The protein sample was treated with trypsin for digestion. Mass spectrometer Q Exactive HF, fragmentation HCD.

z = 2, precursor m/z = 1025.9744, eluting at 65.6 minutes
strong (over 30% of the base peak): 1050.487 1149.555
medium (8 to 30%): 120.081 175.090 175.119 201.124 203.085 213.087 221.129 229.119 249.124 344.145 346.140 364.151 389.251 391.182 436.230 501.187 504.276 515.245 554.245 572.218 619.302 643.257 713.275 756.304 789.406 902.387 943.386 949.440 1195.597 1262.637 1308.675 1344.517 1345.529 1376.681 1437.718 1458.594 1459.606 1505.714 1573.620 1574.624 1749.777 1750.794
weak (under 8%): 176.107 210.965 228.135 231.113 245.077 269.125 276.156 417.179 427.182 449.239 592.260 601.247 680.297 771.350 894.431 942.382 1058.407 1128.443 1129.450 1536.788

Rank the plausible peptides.
- MAVDEENLVTC[+57.0215]GLDDTIR (prob. 0.99)

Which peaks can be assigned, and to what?
175.09	a2
175.12	y1
201.12	internal-VT
203.09	b2
228.14	internal-NL
229.12	internal-LD
245.08	internal-DE
344.15	internal-VDE
389.25	y3
417.18	b4
504.28	y4
619.30	y5
789.41	y7
902.39	b8
949.44	y8
1050.49	y9
1149.56	y10
1262.64	y11
1376.68	y12
1505.71	y13
1749.78	y15
1750.79	y15+i

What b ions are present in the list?
b2, b4 and b8.

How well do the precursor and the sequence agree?
Error in ppm: -0.2 (calculated m/z 1025.9746).

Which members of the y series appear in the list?
y1, y3, y4, y5, y7, y8, y9, y10, y11, y12, y13 and y15.

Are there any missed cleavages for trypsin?
There are none.